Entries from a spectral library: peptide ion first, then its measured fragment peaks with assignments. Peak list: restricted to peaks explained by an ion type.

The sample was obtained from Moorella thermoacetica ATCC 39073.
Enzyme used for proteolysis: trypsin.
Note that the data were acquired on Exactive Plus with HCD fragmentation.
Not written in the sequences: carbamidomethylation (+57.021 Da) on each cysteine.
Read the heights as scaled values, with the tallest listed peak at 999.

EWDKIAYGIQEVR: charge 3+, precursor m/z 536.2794
- 136.076 (820) [Y immonium]
- 143.118 (194) [internal-GI-CO]
- 158.093 (62) [y1-NH3+]
- 159.092 (40) [W immonium]
- 171.113 (47) [internal-GI]
- 175.119 (333) [y1+]
- 244.129 (91) [internal-DK]
- 257.140 (133) [y4-H2O++]
- 258.109 (44) [internal-QE]
- 274.187 (475) [y2+]
- 288.135 (67) [a2+]
- 298.117 (69) [b2-H2O+]
- 385.219 (49) [y3-H2O+]
- 403.229 (290) [y3+]
- 413.145 (33) [b3-H2O+]
- 513.278 (115) [y4-H2O+]
- 514.262 (256) [y4-NH3+]
- 531.288 (999) [y4+]
- 541.240 (51) [b4-H2O+]
- 644.371 (144) [y5+]
- 654.324 (171) [b5-H2O+]
- 684.360 (65) [y6-NH3+]
- 701.393 (489) [y6+]
- 725.360 (200) [b6-H2O+]
- 864.454 (139) [y7+]
- 935.489 (89) [y8+]
- 945.447 (62) [b8-H2O+]
- 963.456 (35) [b8+]
- 1048.579 (41) [y9+]
Certainty: secure, 99%

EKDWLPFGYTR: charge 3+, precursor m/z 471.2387
- 102.055 (74) [a1+]
- 112.087 (52) [R-NH3 immonium]
- 120.081 (423) [F immonium]
- 136.076 (346) [Y immonium]
- 158.092 (94) [y1-NH3+]
- 159.092 (184) [W immonium]
- 175.119 (411) [y1+]
- 217.134 (322) [internal-PF-CO]
- 240.134 (154) [b2-H2O+]
- 245.129 (102) [internal-PF]
- 258.144 (88) [b2+]
- 259.140 (119) [y2-NH3+]
- 274.118 (65) [internal-DW-CO]
- 276.167 (78) [y2+]
- 302.113 (170) [internal-DW]
- 302.150 (60) [internal-PFG]
- 355.161 (129) [b3-H2O+]
- 370.690 (315) [y6++]
- 373.172 (83) [b3+]
- 415.196 (63) [internal-DWL]
- 439.232 (79) [y3+]
- 496.252 (999) [y4+]
- 541.241 (94) [b4-H2O+]
- 559.249 (61) [b4+]
- 643.320 (886) [y5+]
- 654.324 (96) [b5-H2O+]
- 672.333 (56) [b5+]
- 723.345 (65) [y6-NH3+]
- 740.372 (771) [y6+]
Certainty: secure, 99%